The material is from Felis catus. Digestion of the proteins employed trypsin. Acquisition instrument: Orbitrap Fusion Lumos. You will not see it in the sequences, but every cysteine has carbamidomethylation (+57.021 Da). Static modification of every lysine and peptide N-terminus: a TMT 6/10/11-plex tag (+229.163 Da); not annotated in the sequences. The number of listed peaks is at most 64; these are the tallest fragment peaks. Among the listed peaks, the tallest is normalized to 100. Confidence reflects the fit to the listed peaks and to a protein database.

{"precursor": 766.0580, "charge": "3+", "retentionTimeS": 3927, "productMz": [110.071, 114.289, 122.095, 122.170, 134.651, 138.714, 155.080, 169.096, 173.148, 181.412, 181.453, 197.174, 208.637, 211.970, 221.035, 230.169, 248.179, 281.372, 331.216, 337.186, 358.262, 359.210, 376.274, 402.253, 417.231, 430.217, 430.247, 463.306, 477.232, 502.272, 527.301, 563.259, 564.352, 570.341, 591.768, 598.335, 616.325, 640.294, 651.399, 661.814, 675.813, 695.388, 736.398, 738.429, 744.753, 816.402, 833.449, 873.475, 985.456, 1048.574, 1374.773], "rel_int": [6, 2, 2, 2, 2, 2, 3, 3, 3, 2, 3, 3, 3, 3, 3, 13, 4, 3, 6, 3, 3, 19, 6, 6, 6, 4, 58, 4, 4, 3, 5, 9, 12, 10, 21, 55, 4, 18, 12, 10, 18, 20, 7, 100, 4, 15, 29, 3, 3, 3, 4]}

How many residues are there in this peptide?
The peptide is 18 residues long.

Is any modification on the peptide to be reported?
No modification to report.

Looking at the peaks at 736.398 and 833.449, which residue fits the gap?
Measured gap 97.051 versus residue mass 97.053: a match to proline (P).

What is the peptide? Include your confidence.
* AWEAEHGDGPALPGDTSK (98%)

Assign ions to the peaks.
110.071 = immonium H, 230.169 = tag ion, 358.262 = y1-H2O, 376.274 = y1, 417.231 = y6++, 463.306 = y2, 477.232 = b6++, 563.259 = b8++, 564.352 = y3, 591.768 = b9++, 616.325 = b3, 640.294 = b10++, 675.813 = b11++, 736.398 = y5, 816.402 = b5, 833.449 = y6

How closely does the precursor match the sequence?
-0.7 ppm, based on a calculated m/z of 766.0585.